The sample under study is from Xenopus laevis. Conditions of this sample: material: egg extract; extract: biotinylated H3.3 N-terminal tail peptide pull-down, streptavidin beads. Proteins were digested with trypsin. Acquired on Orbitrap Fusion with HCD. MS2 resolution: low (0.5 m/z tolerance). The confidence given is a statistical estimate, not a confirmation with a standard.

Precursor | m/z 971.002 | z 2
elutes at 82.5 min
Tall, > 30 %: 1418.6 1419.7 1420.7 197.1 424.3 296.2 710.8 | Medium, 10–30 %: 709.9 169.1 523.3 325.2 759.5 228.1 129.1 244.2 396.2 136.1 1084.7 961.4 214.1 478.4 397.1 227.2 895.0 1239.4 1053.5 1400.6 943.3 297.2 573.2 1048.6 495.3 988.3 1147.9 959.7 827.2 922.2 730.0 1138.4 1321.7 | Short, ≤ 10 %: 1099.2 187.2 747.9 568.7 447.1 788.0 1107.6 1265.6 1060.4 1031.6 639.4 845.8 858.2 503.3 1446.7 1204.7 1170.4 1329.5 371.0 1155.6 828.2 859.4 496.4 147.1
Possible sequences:
1. AGVPVVPGTDSPISCLTEAK (prob. 0.90)
Cleavages seen: 9 of 19 | Protein match: Pyruvate carboxylase (LOC108715122, A0A1L8GCZ4) | Taxon: Xenopus laevis | Stretches of unproven order: A1-G2, G8-D10, P12-A19
Annotated peaks: y1 = 147.1, y9 = 961.4, y10 = 1048.6, y13 = 1321.7, y14 = 1418.6, y14²⁺ = 709.9, y15²⁺ = 759.5, b2 = 129.1, b3 = 228.1, b4 = 325.2, b5 = 424.3, b6 = 523.3, y14-H2O = 1400.6, a5 = 396.2, a6 = 495.3, y14 M+1 = 1419.7